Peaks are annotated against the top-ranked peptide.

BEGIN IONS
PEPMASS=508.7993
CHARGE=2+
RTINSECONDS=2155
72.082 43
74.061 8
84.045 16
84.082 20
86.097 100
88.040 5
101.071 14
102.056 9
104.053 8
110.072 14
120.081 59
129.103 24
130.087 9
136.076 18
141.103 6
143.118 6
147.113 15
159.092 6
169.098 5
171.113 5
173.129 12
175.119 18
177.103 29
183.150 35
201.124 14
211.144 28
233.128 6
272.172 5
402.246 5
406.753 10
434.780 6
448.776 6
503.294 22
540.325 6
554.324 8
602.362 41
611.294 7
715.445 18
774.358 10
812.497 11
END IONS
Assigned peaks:
y1	175.119
y3	402.246
y4	503.294
y5	602.362
y6	715.445
y7	812.497
y7^2+	406.753
a2	177.103
internal VT-CO	173.129
internal PL-CO	183.150
internal VT	201.124
internal PL	211.144
imm. V	72.082
imm. T	74.061
imm. Q-NH3	84.045
imm. L/I	86.097
imm. Q	101.071
imm. F	120.081
Leading candidate: GFPLVTVQR
Conf.: very strong, 99%
Modifications: none
Calculated monoisotopic mass: 1015.5815 Da
Error: +2.5 ppm
Bonds covered: 6 of 8
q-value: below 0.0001
Protein match: Leucyl-cystinyl aminopeptidase (Lnpep, Q8C129)
Position in protein: 615-623
Species: Mus musculus

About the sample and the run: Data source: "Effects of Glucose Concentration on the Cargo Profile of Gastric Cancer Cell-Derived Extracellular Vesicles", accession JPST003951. Organism of origin: Mus musculus. Recorded for this sample: strain: GAN-KP gastric cancer cells; material: extracellular vesicles from conditioned medium. Peptides were generated by digestion with trypsin. Measurements were performed with Q Exactive as the instrument.